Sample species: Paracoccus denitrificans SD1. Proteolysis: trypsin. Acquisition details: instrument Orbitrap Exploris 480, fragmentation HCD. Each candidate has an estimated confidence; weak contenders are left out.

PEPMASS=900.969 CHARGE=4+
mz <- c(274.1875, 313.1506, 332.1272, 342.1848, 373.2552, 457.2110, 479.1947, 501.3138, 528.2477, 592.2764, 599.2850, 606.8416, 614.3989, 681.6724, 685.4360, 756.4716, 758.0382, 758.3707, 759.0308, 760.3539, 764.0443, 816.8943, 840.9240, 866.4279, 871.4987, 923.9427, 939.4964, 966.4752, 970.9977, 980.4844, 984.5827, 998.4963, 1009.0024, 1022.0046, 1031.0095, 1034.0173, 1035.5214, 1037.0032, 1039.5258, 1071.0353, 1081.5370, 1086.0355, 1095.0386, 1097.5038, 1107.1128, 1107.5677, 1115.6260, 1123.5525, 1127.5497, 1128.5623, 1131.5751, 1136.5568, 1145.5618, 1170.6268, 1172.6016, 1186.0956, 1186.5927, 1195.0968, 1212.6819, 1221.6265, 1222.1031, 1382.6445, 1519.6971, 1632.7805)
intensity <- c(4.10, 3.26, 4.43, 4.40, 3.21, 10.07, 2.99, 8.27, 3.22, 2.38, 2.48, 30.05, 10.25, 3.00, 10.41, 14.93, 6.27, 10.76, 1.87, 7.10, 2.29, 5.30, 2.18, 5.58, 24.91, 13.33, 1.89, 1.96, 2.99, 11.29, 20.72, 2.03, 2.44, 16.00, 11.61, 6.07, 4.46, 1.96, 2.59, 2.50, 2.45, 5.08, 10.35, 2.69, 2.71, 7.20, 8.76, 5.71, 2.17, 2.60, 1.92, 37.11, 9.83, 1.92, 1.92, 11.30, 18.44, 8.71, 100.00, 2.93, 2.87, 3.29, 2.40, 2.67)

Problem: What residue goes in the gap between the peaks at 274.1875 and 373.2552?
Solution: A residue mass of 99.0684, that of valine (V), matches the observed gap of 99.0677.

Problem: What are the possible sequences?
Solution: MAEFIYGERN[+0.9840]GIHIVDLTQTVPMLDAALQVVR, 0.90

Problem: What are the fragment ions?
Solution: 274.1875 is y2 +VR; 373.2552 is y3 +V; 501.3138 is y4 +Q; 614.3989 is y5 +L; 685.4360 is y6 +A; 756.4716 is y7 +A; 871.4987 is y8 +D; 984.5827 is y9 +L; 1115.6260 is y10 +M; 1212.6819 is y11 +P; 606.8416 is y11^2; 332.1272 is b3 +MAE; 479.1947 is b4 +F; 592.2764 is b5 +I; 1097.5038 is b9; 1382.6445 is b12 +N[+0.9840]GI; 1519.6971 is b13 +H; 760.3539 is b13^2; 1632.7805 is b14 +I; 816.8943 is b14^2; 866.4279 is b15^2 +V; 923.9427 is b16^2 +D; 980.4844 is b17^2 +L; 1031.0095 is b18^2 +T; 1095.0386 is b19^2 +Q; 1145.5618 is b20^2 +T; 764.0443 is b20^3; 1195.0968 is b21^2 +V; 1022.0046 is b18-18^2; 1086.0355 is b19-18^2; 1136.5568 is b20-18^2; 1186.0956 is b21-18^2; 1186.5927 is b21-17^2; 342.1848 is internal PML; 457.2110 is internal PMLD; 528.2477 is internal PMLDA; 599.2850 is internal PMLDAA